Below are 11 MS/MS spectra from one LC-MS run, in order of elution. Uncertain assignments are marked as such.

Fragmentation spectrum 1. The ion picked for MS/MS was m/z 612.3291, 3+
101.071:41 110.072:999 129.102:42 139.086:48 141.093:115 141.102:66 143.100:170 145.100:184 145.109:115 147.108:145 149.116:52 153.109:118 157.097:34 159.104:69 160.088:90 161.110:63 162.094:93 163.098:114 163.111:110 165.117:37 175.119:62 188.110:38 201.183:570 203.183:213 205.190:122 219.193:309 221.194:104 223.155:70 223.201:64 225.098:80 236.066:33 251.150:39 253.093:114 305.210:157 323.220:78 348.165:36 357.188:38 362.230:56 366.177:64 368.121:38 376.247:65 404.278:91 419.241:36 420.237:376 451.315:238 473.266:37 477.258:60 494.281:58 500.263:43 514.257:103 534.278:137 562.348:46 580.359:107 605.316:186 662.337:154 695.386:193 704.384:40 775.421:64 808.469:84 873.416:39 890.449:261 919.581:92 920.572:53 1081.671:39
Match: (+304.21)-N(+0.98)NQIDHIDEK(+304.21)
Match probability: 95%
Calculated mass: 1833.9682 Da; Protein's organism: Homo sapiens; Order not shown by the fragments: none
Assignments: [(101.071, "Imm-Q"), (110.072, "Imm-H"), (305.210, "whole tag"), (366.177, "int. IDH"), (420.237, "b1"), (451.315, "y1"), (473.266, "y5++"), (514.257, "b6++"), (534.278, "b2"), (562.348, "y2-H2O"), (580.359, "y2"), (662.337, "b3"), (695.386, "y3"), (775.421, "b4"), (808.469, "y4"), (873.416, "b5-NH3"), (890.449, "b5")]

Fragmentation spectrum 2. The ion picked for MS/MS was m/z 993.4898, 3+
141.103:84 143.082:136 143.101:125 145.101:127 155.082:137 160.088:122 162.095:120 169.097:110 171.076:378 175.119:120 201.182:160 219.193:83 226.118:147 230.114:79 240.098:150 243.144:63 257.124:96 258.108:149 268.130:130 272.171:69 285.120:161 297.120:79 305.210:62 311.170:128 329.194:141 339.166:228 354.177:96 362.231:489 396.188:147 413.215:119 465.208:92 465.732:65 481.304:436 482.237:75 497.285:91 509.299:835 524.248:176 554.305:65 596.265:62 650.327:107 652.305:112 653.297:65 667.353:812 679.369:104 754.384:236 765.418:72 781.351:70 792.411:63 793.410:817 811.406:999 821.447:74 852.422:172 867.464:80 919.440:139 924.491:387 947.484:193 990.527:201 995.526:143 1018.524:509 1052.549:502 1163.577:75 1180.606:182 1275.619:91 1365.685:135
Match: (+304.21)-GFP(+15.99)GNPGAP(+15.99)GSP(+15.99)GPAGQQGAIGSP(+15.99)GPAGPR
Match probability: 70%
Other contenders: another sequence or form, 30%
Assignments: [(141.103, "int. PA-CO"), (143.082, "int. P(+15.99)G-CO"), (155.082, "int. PG"), (169.097, "int. PA"), (171.076, "int. P(+15.99)G"), (175.119, "y1"), (226.118, "int. PGA"), (240.098, "int. P(+15.99)GS-H2O"), (257.124, "int. QQ"), (258.108, "int. P(+15.99)GS"), (268.130, "int. P(+15.99)GP"), (272.171, "y2"), (285.120, "int. P(+15.99)GN"), (305.210, "whole tag"), (329.194, "y3"), (339.166, "int. PGAP(+15.99)"), (354.177, "int. PAGQ"), (362.231, "b1"), (396.188, "int. PGAP(+15.99)G"), (481.304, "a2"), (482.237, "int. PAGQQ"), (497.285, "y5"), (509.299, "b2"), (524.248, "int. P(+15.99)GPAGQ"), (554.305, "y6"), (650.327, "y7-NH3"), (667.353, "y7"), (679.369, "b4"), (754.384, "y8"), (765.418, "a5"), (793.410, "b5"), (811.406, "y9"), (852.422, "y19++"), (924.491, "y10"), (947.484, "b7"), (990.527, "a8"), (995.526, "y11"), (1018.524, "b8"), (1052.549, "y12"), (1163.577, "y13-NH3"), (1180.606, "y13"), (1275.619, "b11"), (1365.685, "y15")]

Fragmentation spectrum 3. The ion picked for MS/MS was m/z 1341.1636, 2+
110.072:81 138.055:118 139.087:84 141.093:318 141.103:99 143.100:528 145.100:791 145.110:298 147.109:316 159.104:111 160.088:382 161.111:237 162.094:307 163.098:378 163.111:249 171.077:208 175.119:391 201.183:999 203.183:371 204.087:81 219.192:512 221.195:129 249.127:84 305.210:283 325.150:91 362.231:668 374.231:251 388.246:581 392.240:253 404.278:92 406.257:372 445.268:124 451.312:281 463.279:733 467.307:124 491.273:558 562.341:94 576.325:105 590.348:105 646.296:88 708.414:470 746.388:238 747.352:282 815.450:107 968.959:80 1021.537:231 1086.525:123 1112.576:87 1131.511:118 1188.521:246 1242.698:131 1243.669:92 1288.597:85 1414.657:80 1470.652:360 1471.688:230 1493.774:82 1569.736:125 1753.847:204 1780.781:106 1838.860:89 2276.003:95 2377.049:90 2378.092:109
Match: (+304.21)-TGP(+15.99)P(+15.99)GPP(+15.99)GVVGPQGPTGETGPMGER
Match probability: 70%
Other contenders: another sequence or form, 30%
Assignments: [(175.119, "y1"), (305.210, "whole tag"), (325.150, "int. GPP(+15.99)G"), (406.257, "b1"), (445.268, "b2-H2O"), (463.279, "b2"), (576.325, "b3"), (646.296, "y6"), (746.388, "b5"), (747.352, "y7"), (1112.576, "b9"), (1131.511, "y11"), (1188.521, "y12"), (1470.652, "y15"), (1493.774, "b13"), (1569.736, "y16"), (1838.860, "y19"), (2276.003, "y24")]

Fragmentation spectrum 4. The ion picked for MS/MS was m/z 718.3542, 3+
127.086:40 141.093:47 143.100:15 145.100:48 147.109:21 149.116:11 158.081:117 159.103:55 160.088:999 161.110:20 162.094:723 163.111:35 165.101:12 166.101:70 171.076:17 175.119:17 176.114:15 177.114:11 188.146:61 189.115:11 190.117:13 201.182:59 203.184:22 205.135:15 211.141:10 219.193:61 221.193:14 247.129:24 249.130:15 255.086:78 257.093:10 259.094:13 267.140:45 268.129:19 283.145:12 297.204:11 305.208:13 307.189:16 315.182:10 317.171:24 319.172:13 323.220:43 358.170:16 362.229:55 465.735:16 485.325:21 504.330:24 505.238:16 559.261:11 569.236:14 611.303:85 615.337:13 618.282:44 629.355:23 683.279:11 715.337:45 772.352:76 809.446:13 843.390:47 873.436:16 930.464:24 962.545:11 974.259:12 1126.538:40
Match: (+304.21)-GPP(+15.99)GPM(+15.99)GPP(+15.99)GLAGPP(+15.99)GESGR
Match probability: 55%
Other contenders: (+304.21)-GPP(+15.99)GP(+15.99)MGPP(+15.99)GLAGPP(+15.99)GESGR, 15%; another sequence or form, 30%
Assignments for the first candidate: [(160.088, "y3++"), (171.076, "int. P(+15.99)G"), (175.119, "y1"), (268.129, "int. PP(+15.99)G"), (319.172, "y3"), (358.170, "y7++"), (362.229, "b1"), (505.238, "y5"), (569.236, "int. PP(+15.99)GPM(+15.99)G"), (618.282, "y6"), (629.355, "b4"), (715.337, "y7"), (772.352, "y8"), (809.446, "b6-CH4SO"), (843.390, "y9"), (873.436, "b6"), (930.464, "b7"), (1126.538, "y12")]

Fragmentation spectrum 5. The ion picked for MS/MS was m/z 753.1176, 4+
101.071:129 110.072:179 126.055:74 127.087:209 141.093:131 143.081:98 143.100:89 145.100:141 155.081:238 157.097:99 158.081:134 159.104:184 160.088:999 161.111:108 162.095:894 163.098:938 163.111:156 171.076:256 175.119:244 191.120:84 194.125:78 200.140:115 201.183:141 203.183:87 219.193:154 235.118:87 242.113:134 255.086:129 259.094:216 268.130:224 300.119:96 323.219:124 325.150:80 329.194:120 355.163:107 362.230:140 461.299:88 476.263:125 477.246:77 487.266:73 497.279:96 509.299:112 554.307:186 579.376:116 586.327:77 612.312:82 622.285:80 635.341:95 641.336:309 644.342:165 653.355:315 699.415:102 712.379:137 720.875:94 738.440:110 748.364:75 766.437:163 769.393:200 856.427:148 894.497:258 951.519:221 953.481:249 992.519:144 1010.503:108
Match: (+304.21)-GFSGLQGPP(+15.99)GPP(+15.99)GSP(+15.99)GEQGPSGASGPAGPR
Match probability: 50%
Other contenders: another sequence or form, 50%
Assignments: [(101.071, "Imm-Q"), (175.119, "y1"), (242.113, "int. GPS"), (268.130, "int. GPP(+15.99)"), (300.119, "int. P(+15.99)GE"), (325.150, "int. GPP(+15.99)G"), (329.194, "y3"), (355.163, "int. PP(+15.99)GS"), (362.230, "b1"), (477.246, "y11++"), (497.279, "y5"), (509.299, "b2"), (554.307, "y6"), (635.341, "b4-H2O"), (641.336, "y7"), (653.355, "b4"), (712.379, "y8"), (738.440, "a5"), (766.437, "b5"), (769.393, "y9"), (856.427, "y10"), (894.497, "b6"), (951.519, "b7"), (953.481, "y11"), (1010.503, "y12")]

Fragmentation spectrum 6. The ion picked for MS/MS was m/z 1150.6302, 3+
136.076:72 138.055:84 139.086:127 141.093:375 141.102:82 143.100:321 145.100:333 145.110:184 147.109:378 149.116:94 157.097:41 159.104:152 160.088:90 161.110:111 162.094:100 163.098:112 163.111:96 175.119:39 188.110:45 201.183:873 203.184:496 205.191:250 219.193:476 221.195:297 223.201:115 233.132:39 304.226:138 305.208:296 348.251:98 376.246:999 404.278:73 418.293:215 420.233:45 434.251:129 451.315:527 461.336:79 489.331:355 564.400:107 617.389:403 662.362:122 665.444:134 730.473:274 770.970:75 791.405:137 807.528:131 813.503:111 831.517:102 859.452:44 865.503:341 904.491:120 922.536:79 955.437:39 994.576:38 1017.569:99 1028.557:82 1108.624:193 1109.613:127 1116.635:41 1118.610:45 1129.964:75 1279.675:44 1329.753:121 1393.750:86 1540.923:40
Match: (+304.21)-AIQLTYNPDESSK(+304.21)PNM(+15.99)IDAATLK(+304.21) as its M+1 isotope
Match probability: 90%
Other contenders: (+304.21)-AIQLTYNPDESSK(+304.21)P(+15.99)NMIDAATLK(+304.21) as its M+1 isotope, 10%
Calculated mass: 3447.8687 Da; Protein's organism: Homo sapiens; Order not shown by the fragments: P8-K13, P14-I17
Assignments for the first candidate: [(136.076, "Imm-Y"), (305.208, "whole tag"), (348.251, "a1"), (376.246, "b1"), (451.315, "y1"), (461.336, "a2"), (489.331, "b2"), (564.400, "y2"), (617.389, "b3"), (665.444, "y3"), (730.473, "b4"), (807.528, "y5"), (813.503, "b5-H2O"), (831.517, "b5"), (922.536, "y6"), (994.576, "b6"), (1028.557, "b13++"), (1108.624, "b7"), (1279.675, "y9-NH3"), (1329.753, "y10-CH4SO"), (1393.750, "y10")]

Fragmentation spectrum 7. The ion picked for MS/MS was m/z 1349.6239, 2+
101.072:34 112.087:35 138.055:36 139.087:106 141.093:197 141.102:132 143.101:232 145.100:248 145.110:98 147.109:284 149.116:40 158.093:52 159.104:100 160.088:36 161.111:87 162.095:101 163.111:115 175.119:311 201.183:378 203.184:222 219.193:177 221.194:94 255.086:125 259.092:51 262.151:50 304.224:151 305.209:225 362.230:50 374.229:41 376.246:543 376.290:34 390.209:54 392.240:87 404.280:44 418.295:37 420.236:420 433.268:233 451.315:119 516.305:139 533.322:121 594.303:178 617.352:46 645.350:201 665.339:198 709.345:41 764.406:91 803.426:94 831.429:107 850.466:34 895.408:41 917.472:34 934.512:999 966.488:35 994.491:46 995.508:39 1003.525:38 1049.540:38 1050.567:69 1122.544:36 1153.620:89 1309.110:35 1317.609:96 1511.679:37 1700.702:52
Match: (+304.21)-AGM(+15.99)EWYQTC(+57.02)SNN(+0.98)GLVAGFQSR as its M+1 isotope
Match probability: 90%
Calculated mass: 2696.2266 Da; Protein's organism: Homo sapiens; Order not shown by the fragments: M3-E4, W5-Q7, T8-N11, G13-L14, G17-F18
Assignments: [(101.072, "Imm-Q"), (112.087, "Imm-R-NH3"), (158.093, "y1-NH3"), (175.119, "y1"), (262.151, "y2"), (376.246, "b1"), (390.209, "y3"), (433.268, "b2"), (516.305, "b3-CH4SO"), (594.303, "y5"), (645.350, "b4-CH4SO"), (665.339, "y6"), (709.345, "b4"), (764.406, "y7"), (831.429, "b5-CH4SO"), (917.472, "y9-NH3"), (934.512, "y9"), (994.491, "b6-CH4SO"), (1049.540, "y10"), (1511.679, "y14")]

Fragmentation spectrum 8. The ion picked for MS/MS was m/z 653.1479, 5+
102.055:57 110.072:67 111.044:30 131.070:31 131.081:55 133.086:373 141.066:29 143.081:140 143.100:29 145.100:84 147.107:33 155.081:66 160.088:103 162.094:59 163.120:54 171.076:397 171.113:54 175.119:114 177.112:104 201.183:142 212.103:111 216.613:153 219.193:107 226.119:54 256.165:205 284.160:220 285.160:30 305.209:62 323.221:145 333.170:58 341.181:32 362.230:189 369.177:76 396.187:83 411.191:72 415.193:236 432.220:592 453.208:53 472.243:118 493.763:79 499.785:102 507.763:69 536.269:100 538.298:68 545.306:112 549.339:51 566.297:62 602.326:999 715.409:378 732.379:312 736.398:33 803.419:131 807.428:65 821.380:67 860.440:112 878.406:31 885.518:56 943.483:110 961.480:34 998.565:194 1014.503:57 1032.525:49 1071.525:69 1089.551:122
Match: (+304.21)-GPSGEAGTAGPP(+15.99)GTP(+15.99)GPQGLLGAP(+15.99)GILGLP(+15.99)GSR
Match probability: 30%
Other contenders: another sequence or form, 70%
Assignments: [(102.055, "Imm-E"), (143.081, "int. P(+15.99)G-CO"), (155.081, "int. GP"), (160.088, "y3++"), (171.076, "int. P(+15.99)G"), (171.113, "int. GL"), (175.119, "y1"), (216.613, "y4++"), (226.119, "int. PQ"), (284.160, "int. P(+15.99)GI"), (341.181, "int. GLP(+15.99)G"), (362.230, "b1"), (369.177, "int. PP(+15.99)GT"), (396.187, "int. P(+15.99)GPQ"), (415.193, "y4-NH3"), (432.220, "y4"), (453.208, "int. P(+15.99)GPQG"), (499.785, "y10++"), (545.306, "y5"), (566.297, "int. P(+15.99)GPQGL"), (602.326, "y6"), (715.409, "y7"), (732.379, "b5"), (803.419, "b6"), (860.440, "b7"), (885.518, "y9"), (943.483, "b8-H2O"), (961.480, "b8"), (998.565, "y10"), (1032.525, "b9"), (1089.551, "b10")]

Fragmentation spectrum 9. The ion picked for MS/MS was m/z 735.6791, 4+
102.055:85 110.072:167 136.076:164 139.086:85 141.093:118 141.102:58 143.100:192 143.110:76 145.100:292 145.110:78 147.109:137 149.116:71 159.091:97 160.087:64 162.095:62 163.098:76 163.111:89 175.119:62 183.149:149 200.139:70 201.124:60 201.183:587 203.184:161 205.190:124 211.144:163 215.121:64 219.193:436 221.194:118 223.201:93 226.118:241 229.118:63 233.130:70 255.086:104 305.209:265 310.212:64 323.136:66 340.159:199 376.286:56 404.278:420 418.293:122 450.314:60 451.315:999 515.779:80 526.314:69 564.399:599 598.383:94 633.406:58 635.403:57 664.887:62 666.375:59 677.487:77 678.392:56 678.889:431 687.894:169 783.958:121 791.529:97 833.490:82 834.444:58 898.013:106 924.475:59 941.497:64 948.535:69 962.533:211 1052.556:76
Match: (+304.21)-VFDE(-18.01)FK(+304.21)PLVEEPQNLIK(+304.21)
Match probability: 80%
Other contenders: (+304.21)-VFD(-18.01)EFK(+304.21)PLVEEPQNLIK(+304.21), 5%; another sequence or form, 15%
Protein's organism: Homo sapiens
Assignments for the first candidate: [(102.055, "Imm-E"), (305.209, "whole tag"), (310.212, "int. PLV"), (340.159, "int. PQN"), (376.286, "a1"), (404.278, "b1"), (451.315, "y1"), (564.399, "y2"), (666.375, "b3"), (677.487, "y3"), (678.392, "y9-H2O++"), (678.889, "b6++"), (783.958, "b8++"), (791.529, "y4"), (833.490, "b9++"), (898.013, "b10++"), (924.475, "b5"), (962.533, "b11++")]

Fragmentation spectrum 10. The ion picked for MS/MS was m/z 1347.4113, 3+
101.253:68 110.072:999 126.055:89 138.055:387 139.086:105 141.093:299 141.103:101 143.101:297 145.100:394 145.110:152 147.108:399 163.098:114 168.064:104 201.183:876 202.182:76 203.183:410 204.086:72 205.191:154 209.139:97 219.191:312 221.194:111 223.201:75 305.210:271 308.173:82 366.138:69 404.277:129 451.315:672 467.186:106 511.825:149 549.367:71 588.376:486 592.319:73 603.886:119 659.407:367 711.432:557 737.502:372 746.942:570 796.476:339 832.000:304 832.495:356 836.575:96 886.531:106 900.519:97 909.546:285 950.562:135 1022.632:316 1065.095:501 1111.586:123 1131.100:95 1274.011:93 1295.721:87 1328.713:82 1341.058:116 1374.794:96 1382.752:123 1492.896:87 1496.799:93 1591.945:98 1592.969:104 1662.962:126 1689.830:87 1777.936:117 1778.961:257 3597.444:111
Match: (+304.21)-K(+304.21)VADALTNAVAHVDDMPN(+0.98)ALSALSDLHAHK(+304.21) as its M+2 isotope
Match probability: 45%
Other contenders: (+304.21)-K(+304.21)VADALTNAVAHVDDMPNALSALSDLHAHK(+304.21) as its M+3 isotope, 40%
Protein's organism: Homo sapiens
Assignments for the first candidate: [(110.072, "Imm-H"), (305.210, "whole tag"), (451.315, "y1"), (467.186, "int. HVDD"), (511.825, "b4++"), (588.376, "y2"), (603.886, "b6++"), (659.407, "y3"), (711.432, "b8++"), (737.502, "b1"), (746.942, "b9++"), (796.476, "y4"), (832.000, "b11++"), (832.495, "b11++ isotope"), (836.575, "b2"), (900.519, "b12++"), (909.546, "y5"), (1022.632, "b4"), (1065.095, "b15++"), (1295.721, "y9"), (1328.713, "b20++"), (1341.058, "prec-NH3+++"), (1382.752, "y10"), (1492.896, "b9"), (1591.945, "b10"), (1662.962, "b11"), (1778.961, "y14")]

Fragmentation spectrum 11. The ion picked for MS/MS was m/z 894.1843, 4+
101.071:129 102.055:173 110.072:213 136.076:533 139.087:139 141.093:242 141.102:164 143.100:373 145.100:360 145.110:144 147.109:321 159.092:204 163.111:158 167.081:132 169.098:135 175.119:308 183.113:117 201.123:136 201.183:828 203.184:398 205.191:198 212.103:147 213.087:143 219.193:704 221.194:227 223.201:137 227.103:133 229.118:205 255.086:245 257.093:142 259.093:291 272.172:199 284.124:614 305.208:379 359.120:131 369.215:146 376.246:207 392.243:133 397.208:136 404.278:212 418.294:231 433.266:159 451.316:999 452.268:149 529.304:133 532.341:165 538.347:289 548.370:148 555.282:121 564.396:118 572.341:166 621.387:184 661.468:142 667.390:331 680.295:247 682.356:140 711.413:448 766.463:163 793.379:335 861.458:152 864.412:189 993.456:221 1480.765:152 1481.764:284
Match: (+304.21)-SHC(+47.98)IAEVENDEMPADLPSLAADFVESK(+304.21)
Match probability: 40%
Other contenders: another sequence or form, 60%
Assignments: [(102.055, "Imm-E"), (110.072, "Imm-H"), (284.124, "int. PAD"), (305.208, "whole tag"), (359.120, "int. END"), (392.243, "b1"), (397.208, "int. PADL"), (451.316, "y1"), (529.304, "b2"), (538.347, "y2"), (667.390, "y3"), (680.295, "b3"), (766.463, "y4"), (793.379, "b4"), (864.412, "b5"), (993.456, "b6")]

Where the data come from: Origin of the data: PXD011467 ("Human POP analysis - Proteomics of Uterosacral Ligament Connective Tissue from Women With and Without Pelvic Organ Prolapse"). The analysed material came from Homo sapiens. The sample: material: uterosacral ligament connective tissue. Peptides were produced with trypsin as the protease. Measurements were performed with Q Exactive as the instrument.